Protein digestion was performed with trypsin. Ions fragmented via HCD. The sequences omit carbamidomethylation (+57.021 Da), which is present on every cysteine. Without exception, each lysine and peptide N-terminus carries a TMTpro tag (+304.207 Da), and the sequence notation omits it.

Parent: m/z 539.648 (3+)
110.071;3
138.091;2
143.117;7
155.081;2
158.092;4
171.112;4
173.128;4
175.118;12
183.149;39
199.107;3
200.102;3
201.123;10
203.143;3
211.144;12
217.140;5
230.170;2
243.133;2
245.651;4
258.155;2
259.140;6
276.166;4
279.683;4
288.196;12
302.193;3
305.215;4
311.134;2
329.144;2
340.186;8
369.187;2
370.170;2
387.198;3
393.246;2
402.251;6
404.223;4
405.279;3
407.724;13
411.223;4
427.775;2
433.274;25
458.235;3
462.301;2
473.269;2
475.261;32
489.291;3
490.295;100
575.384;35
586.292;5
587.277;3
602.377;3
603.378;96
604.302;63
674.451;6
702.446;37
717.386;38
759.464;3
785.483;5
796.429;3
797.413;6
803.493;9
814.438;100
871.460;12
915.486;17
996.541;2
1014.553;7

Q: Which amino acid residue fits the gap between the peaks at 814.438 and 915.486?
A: Gap: 101.048 | Match: threonine (T) | Residue mass: 101.048

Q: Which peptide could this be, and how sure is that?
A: QGIVTPIEAQTR
P(correct): 0.99

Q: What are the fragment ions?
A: 143.117 (int(GI-CO)) | 158.092 (y1-NH3+) | 171.112 (int(GI)) | 173.128 (int(VT-CO)) | 175.118 (y1+) | 183.149 (int(PI-CO)) | 199.107 (int(TP)) | 200.102 (int(AQ)) | 201.123 (int(VT)) | 211.144 (int(PI)) | 243.133 (int(IE)) | 258.155 (y2-H2O+) | 259.140 (y2-NH3+) | 276.166 (y2+) | 305.215 (tag ion) | 311.134 (int(EAQ-H2O)) | 329.144 (int(EAQ)) | 340.186 (int(PIE)) | 387.198 (y3-NH3+) | 404.223 (y3+) | 405.279 (a1+) | 407.724 (y7++) | 411.223 (int(PIEA)) | 433.274 (b1+) | 458.235 (y4-NH3+) | 462.301 (a2+) | 473.269 (b2-NH3+) | 475.261 (y4+) | 490.295 (b2+) | 575.384 (a3+) | 586.292 (y5-H2O+) | 587.277 (y5-NH3+) | 603.378 (b3+) | 604.302 (y5+) | 674.451 (a4+) | 702.446 (b4+) | 717.386 (y6+) | 785.483 (b5-H2O+) | 796.429 (y7-H2O+) | 797.413 (y7-NH3+) | 803.493 (b5+) | 814.438 (y7+) | 915.486 (y8+) | 996.541 (y9-H2O+) | 1014.553 (y9+)

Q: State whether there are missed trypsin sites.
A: No site was missed.